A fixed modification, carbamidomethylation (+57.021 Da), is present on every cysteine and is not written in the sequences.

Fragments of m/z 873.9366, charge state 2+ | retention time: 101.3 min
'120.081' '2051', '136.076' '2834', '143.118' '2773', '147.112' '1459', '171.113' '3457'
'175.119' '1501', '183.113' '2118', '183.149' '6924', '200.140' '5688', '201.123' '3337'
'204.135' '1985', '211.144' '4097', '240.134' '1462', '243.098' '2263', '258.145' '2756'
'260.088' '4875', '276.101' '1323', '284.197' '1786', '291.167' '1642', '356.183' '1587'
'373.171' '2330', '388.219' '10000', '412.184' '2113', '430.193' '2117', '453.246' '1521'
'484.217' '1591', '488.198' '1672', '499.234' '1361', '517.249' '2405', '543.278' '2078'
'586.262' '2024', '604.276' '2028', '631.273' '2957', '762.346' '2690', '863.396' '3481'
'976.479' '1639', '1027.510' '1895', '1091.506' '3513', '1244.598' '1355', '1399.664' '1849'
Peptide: LGISGDIDLTSASHTM[+15.9949]I
P(correct): 99%
Also possible: none in contention
Calculated monoisotopic mass: 1745.8506 Da
Precursor error: +4.6 ppm
Cleavages seen: 9 of 16
Protein match: Galectin (LGALS3, A0ABI7Z349)
Position in protein: 274-290
Taxon: Felis catus
Assigned peaks: 517.249 y(4); 604.276 y(5); 762.346 y(7); 863.396 y(8); 976.479 y(9); 1091.506 y(10); 171.113 b(2); 284.197 b(3); 543.278 b(6); 453.246 y(4)-64; 499.234 y(4)-18; 586.262 y(5)-18; 1027.510 y(10)-64; 1399.664 y(14)-64; 143.118 a(2); 240.134 internal-GIS-18; 258.145 internal-GIS; 260.088 internal-SGD; 373.171 internal-ISGD

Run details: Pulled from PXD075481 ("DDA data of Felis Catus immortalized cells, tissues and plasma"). The biological material was derived from Felis catus. Sample details: material: brain tissue; health: healthy. Digestion protease: trypsin. The instrument in this experiment was Q Exactive HF; ions were fragmented by HCD.